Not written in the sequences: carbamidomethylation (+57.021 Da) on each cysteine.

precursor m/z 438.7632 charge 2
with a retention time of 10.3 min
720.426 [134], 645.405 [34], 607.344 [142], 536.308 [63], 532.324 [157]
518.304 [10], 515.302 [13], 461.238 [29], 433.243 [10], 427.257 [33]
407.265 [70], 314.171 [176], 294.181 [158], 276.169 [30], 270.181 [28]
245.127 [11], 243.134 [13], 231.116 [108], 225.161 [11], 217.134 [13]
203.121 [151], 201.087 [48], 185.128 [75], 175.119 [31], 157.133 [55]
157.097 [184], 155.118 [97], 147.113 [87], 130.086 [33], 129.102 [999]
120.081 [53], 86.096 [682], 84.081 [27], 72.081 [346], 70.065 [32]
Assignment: GVLAELFK, 99%
Modified residues: none; Formula: C42H69N9O11; Precursor mass error: +0.2 ppm; Bond coverage: 6 of 7; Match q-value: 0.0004; Precursor neutral mass: 875.512 Da
Peak annotations: y1 (147.11), y2 (294.18), y3 (407.27), y4 (536.31), y5 (607.34), y6 (720.43), b2 (157.10), b3 (270.18), y1-NH3 (130.09), y2-H2O (276.17), a2 (129.10), int LA-CO (157.13), int LA (185.13), int AE (201.09), int EL (243.13), int LAE (314.17), int LAEL (427.26), int AELF (461.24), V immonium (72.08), K-NH3 immonium (84.08), L/I immonium (86.10), F immonium (120.08)

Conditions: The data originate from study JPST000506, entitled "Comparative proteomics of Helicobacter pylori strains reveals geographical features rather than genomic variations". Sample conditions: organism: Helicobacter pylori. The proteins were cleaved with trypsin.